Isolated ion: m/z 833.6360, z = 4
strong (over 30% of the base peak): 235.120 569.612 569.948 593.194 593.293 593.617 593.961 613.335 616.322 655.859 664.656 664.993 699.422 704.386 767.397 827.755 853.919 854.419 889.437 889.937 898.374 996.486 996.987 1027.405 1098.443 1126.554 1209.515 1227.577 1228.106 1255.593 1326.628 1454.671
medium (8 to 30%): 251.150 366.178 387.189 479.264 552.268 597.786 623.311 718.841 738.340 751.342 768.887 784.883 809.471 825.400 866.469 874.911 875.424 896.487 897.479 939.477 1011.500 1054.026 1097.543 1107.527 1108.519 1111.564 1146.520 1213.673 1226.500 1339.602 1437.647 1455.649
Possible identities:
* HIDIHPENTHILDGN[Deamidated]AVDLQAEC[Carbamidomethyl]DAFEEK (40%)
* HIDIHPEN[Deamidated]THILDGNAVDLQAEC[Carbamidomethyl]DAFEEK (40%)
* none of these (20%)
Positional isomers that this scan does not fully resolve.
Peaks accounted for for the leading candidate: [(235.120, "internal HP"), (251.150, "b2"), (366.178, "b3"), (387.189, "y3-18"), (479.264, "b4"), (552.268, "y4"), (569.948, "b15^3+"), (593.617, "b16^3+"), (597.786, "b10^2+"), (616.322, "b5"), (623.311, "y5"), (664.993, "b18^3+"), (738.340, "y6"), (854.419, "b15^2+"), (889.937, "b16^2+"), (898.374, "y7"), (939.477, "b17^2+"), (996.987, "b18^2+"), (1027.405, "y8"), (1098.443, "y9"), (1108.519, "b20-18^2+"), (1226.500, "y10"), (1339.602, "y11"), (1455.649, "b26-17^2+")]

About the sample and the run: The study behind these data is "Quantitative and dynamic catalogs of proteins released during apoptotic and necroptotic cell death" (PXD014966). In terms of species, the sample is from Homo sapiens. Recorded for this sample: time: 7 h; method: label-free. Cleaved with trypsin. Fragmentation mode: HCD.